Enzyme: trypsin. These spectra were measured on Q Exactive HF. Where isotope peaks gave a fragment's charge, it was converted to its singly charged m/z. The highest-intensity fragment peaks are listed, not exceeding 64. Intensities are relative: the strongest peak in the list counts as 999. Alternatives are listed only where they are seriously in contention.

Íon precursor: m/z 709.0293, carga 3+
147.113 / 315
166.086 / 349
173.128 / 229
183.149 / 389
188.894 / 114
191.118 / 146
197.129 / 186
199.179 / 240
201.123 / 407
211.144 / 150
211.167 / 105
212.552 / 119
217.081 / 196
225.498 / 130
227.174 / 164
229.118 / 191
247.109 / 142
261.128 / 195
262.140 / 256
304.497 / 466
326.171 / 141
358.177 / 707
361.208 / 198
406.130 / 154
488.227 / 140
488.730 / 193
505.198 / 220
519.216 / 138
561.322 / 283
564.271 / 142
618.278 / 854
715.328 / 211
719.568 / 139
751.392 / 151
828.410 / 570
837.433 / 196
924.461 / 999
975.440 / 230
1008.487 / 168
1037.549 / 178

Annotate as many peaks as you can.
y1 at 147.113, y2 at 262.140, y3 at 361.208, y5 at 561.322, y7 at 837.433, y8 at 924.461, y9 at 1037.549, b2 at 247.109, b4 at 505.198, b5 at 618.278, b6 at 715.328, b7 at 828.410, b8 at 975.440, internal LS-CO at 173.128, internal LP-CO at 183.149, internal LL-CO at 199.179, internal LS at 201.123, internal LP at 211.144, internal SE at 217.081, internal LL at 227.174, internal LM[+15.9949] at 261.128, internal PLM[+15.9949] at 358.177, internal M[+15.9949]EE at 406.130

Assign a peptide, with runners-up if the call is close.
VM[+15.9949]EELPLM[+15.9949]LLSEFSLVDK
Confidence: confident
Also possible: none found